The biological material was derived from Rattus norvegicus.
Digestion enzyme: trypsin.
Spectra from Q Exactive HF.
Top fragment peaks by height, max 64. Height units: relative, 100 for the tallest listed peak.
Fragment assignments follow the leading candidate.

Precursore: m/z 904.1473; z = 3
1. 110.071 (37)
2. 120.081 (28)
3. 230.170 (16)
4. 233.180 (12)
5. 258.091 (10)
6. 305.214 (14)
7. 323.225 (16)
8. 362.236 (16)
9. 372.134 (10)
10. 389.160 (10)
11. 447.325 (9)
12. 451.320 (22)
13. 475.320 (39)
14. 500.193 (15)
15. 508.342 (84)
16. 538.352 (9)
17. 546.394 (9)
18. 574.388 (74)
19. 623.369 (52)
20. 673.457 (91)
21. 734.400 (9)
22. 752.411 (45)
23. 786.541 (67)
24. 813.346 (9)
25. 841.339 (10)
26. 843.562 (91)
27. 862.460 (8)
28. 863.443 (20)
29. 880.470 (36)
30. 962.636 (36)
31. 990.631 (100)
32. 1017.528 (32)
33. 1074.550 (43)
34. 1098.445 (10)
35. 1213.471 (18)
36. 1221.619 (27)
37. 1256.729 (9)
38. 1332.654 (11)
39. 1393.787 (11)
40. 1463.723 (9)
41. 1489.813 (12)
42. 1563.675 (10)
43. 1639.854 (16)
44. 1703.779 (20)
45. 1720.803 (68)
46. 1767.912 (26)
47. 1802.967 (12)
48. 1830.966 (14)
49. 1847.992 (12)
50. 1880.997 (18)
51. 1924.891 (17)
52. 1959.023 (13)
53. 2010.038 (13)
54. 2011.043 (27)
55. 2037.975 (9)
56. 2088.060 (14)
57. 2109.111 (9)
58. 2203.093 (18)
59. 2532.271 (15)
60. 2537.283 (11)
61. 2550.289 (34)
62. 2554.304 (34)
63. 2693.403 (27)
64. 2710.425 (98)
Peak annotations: 451.320 y1+ | 508.342 y2+ | 623.369 y3+ | 752.411 y4+ | 880.470 y5+ | 1017.528 y6+ | 1074.550 y7+ | 1221.619 y8+ | 1463.723 y10+ | 1720.803 y12+ | 1924.891 y14+ | 2037.975 y15+ | 362.236 b1+ | 475.320 b2+ | 574.388 b3+ | 673.457 b4+ | 786.541 b5+ | 843.562 b6+ | 990.631 b7+ | 1489.813 b11+ | 1830.966 b14+ | 1959.023 b15+ | 2088.060 b16+ | 2203.093 b17+ | 734.400 y4-H2O+ | 862.460 y5-H2O+ | 863.443 y5-NH3+ | 1332.654 y9-NH3+ | 1703.779 y12-NH3+ | 447.325 a2+ | 546.394 a3+ | 962.636 a7+ | 1802.967 a14+ | 2710.425 p+ | 258.091 internal-PC[Carbamidomethyl] | 372.134 internal-PC[Carbamidomethyl]N | 500.193 internal-PC[Carbamidomethyl]NQ | 110.071 immonium H | 120.081 immonium F | 305.214 whole tag
Sequence: [TMTpro]-GLVVLGFPC[Carbamidomethyl]NQFGHQEN[Deamidated]GK[TMTpro]
Confidence: confident, 99%
Modified residues: a TMTpro tag on the N-terminus, carbamidomethylation on C9, deamidation on N17 and a TMTpro tag on K19
Formula: C109[13C]14H190N28[15N]4O34S
Calculated mass: 2709.4194 Da
Cleavages seen: 16 of 18
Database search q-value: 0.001
Organism: Rattus norvegicus
Neutral mass: 2709.420 Da
Stretches of unproven order: P8-C9, N10-Q11